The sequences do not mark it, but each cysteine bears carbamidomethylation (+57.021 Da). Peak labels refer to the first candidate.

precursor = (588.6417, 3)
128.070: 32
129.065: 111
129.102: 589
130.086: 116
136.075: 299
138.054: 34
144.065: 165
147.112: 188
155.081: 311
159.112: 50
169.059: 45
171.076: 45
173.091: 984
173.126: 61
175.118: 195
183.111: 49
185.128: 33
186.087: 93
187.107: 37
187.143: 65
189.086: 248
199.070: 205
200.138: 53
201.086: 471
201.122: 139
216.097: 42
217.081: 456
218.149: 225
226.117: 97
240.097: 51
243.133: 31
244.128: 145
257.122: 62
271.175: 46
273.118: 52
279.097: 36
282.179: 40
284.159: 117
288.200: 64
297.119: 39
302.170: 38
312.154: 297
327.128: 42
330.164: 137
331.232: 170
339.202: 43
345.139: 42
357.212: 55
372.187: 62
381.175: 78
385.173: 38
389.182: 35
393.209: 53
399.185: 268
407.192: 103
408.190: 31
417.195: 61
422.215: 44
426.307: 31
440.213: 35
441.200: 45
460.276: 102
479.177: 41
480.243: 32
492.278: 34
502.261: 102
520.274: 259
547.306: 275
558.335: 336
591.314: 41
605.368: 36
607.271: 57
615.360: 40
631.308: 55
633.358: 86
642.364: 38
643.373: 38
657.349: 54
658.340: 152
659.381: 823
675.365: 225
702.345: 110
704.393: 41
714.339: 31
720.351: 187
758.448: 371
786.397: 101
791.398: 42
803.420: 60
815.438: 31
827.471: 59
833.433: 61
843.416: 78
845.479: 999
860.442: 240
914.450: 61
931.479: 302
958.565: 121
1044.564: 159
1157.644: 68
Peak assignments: y_1 +K (147.11), y_2 +A (218.15), y_3 +L (331.23), y_4 +E (460.28), y_5 +S (547.31), y_6 +Q (675.37), y_7 +Q (803.42), y_8 +G (860.44), y_9 +A (931.48), y_10 +I (1044.56), y_11 +L (1157.64), y_12 2+ +K (643.37), b_2 +AE (201.09), b_4 +YD (479.18), b_5 +K (607.27), b_6 +L (720.35), b_7 +I (833.43), y_1-H2O (129.10), y_1-NH3 (130.09), y_2-H2O (200.14), y_2-NH3 (201.12), y_6-H2O (657.35), y_6-NH3 (658.34), y_7-NH3 (786.40), y_7-H2O 2+ (393.21), y_8-NH3 (843.42), y_8-NH3 2+ (422.22), y_9-NH3 (914.45), b_6-H2O (702.35), a_2 (173.09), int AGQ (257.12), int QSE-H2O (327.13), int QSE (345.14), int DKL (357.21), int YDK (407.19), int KLIA (426.31), int YDKL (520.27), Imm-Y (136.08)
Candidates, best first:
#1 AEYDKLIAGQQSELAK 99%
Modified residues: none
Calculated monoisotopic mass: 1762.9101 Da
Precursor mass error: -3.9 ppm
Bonds covered: 13 of 15
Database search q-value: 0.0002
Protein: Uncharacterized protein (NITMOv2_1138, A0A0K2G9N3)
Location: 65-80
Protein's organism: Nitrospira moscoviensis
Measured neutral mass: 1762.903 Da
Residues the ladder does not order: A1-E2, Y3-D4
Further peaks fit a co-eluting peptide: DTISVTGNVLR, 2+, precursor 587.82. Ions: y_1 (175.12), b_2 (217.08), y_2 (288.20), b_3 (330.16), b_4 (417.20), y_5 (558.34), y_6 (659.38), y_7 (758.45), y_8 (845.48), y_9 (958.57)

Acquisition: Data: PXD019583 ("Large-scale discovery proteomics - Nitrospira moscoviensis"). The specimen is from Nitrospira moscoviensis. Recorded for this sample: run type: fraction series; strain: M-1; genome: NZ_CP011801.1; material: cells; medium: NOB mineral salts medium with nitrite; setting: membrane bioreactor, steady state; extract: soluble protein fraction, high pH reversed-phase fractionated; fraction: high pH fraction 3. Protease used: trypsin. The peptides were measured on Q Exactive.